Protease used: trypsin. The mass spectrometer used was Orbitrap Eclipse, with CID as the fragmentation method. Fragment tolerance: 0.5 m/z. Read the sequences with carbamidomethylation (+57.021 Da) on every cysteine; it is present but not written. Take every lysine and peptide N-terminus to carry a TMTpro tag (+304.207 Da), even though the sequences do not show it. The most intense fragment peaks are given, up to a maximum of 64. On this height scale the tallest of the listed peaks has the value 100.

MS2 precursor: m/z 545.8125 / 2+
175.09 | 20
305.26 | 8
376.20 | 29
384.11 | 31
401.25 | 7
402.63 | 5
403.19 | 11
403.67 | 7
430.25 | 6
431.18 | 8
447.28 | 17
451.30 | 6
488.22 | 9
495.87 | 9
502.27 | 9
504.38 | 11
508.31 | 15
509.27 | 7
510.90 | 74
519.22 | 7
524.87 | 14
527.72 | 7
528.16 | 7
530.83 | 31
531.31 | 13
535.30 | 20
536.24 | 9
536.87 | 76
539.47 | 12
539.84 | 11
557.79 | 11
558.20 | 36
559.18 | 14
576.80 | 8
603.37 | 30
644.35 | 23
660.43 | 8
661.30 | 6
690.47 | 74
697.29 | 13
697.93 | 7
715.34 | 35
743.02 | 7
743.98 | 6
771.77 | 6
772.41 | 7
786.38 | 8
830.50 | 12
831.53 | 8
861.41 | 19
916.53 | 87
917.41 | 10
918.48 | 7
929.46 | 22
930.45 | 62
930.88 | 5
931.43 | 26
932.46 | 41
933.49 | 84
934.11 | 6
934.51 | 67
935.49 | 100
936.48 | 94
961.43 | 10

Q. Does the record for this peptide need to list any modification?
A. None to report.

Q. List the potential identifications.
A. AAGVSPER - confident, 99%

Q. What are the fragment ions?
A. [(175.09, "y1"), (401.25, "y3"), (488.22, "y4"), (644.35, "y6"), (715.34, "y7"), (376.20, "b1"), (447.28, "b2"), (504.38, "b3"), (603.37, "b4"), (690.47, "b5"), (916.53, "b7"), (430.25, "b2-NH3"), (536.87, "parent-H2O++"), (917.41, "b7 13C")]